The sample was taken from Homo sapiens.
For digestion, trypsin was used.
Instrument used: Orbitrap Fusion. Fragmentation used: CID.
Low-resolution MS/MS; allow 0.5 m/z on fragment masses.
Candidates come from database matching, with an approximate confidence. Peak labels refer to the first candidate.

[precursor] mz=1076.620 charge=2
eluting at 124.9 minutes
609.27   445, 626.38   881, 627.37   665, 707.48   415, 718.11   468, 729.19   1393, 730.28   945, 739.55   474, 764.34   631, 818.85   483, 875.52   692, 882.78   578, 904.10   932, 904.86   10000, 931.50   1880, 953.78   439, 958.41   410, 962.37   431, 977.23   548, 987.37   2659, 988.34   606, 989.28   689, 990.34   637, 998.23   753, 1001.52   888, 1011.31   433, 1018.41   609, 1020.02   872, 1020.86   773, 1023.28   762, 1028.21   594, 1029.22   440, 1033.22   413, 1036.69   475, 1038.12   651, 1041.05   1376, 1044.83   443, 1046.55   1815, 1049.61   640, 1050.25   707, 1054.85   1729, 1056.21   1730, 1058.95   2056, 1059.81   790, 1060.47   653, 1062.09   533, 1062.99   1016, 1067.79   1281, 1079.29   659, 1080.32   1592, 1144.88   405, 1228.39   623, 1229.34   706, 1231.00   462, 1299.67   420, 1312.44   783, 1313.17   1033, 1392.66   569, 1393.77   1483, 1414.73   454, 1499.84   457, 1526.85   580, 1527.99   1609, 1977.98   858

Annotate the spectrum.
y5+ at 626.38 | y6+ +I at 739.55 | y16++ at 904.86 | b7+ at 958.41 | b12+ at 1526.85 | b16+ at 1977.98 | y5-NH3+ at 609.27 | prec-H2O++ at 1067.79

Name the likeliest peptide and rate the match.
* [TMT6plex]-DATSRPTDNILIPQLIR (0.95)

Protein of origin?
Translocation protein SEC63 homolog (SEC63, Q9UGP8), residues 263 to 279.

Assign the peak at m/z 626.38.
Peak at m/z 626.38, assigned y5+: the last 5 residues (PQLIR), charge 1+.

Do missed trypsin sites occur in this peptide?
None were missed.